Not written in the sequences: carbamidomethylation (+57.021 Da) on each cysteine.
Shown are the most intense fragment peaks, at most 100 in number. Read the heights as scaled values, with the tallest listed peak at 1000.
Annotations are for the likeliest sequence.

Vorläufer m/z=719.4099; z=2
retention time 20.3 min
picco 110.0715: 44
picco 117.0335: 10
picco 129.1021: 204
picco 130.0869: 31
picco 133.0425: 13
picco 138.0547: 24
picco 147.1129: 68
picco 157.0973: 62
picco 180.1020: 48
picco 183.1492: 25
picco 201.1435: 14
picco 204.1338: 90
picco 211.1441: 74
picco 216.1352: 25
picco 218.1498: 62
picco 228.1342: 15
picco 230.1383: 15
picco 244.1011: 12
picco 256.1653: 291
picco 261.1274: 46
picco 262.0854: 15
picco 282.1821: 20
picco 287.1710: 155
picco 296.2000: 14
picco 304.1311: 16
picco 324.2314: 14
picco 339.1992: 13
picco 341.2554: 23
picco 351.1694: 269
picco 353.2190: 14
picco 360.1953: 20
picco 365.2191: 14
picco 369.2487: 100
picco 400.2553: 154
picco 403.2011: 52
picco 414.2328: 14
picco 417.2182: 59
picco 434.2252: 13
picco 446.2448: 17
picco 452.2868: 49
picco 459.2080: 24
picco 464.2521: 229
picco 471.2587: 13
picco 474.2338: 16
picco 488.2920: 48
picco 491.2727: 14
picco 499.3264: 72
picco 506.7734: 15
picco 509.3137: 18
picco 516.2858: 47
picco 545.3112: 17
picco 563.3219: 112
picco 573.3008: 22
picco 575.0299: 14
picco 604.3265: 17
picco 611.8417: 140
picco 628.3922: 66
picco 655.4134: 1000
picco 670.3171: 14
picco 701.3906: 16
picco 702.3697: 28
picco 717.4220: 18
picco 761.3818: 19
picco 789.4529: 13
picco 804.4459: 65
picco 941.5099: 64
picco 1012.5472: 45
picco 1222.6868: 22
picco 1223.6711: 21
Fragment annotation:
ion	m/z
y1	147.11
y2	218.15
y4	434.23
y6	604.33
y7	717.42
y8	804.45
y9	941.51
y9^2+	471.26
y10	1012.55
y10^2+	506.77
y11^2+	563.32
y12	1222.69
y12^2+	611.84
b2	216.14
y1-H2O	129.10
y1-NH3	130.09
immonium H	110.07
Top candidate: SKPLAHSIAVSEAK
Certainty: 99%
Modified residues: none
Monoisotopic mass: 1436.7987 Da
Mass error: +4.5 ppm
Explained intensity: 22%
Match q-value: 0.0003

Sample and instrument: organism=Mytilus edulis. Proteolysis was carried out with trypsin. The experiment used Q Exactive as its mass spectrometer.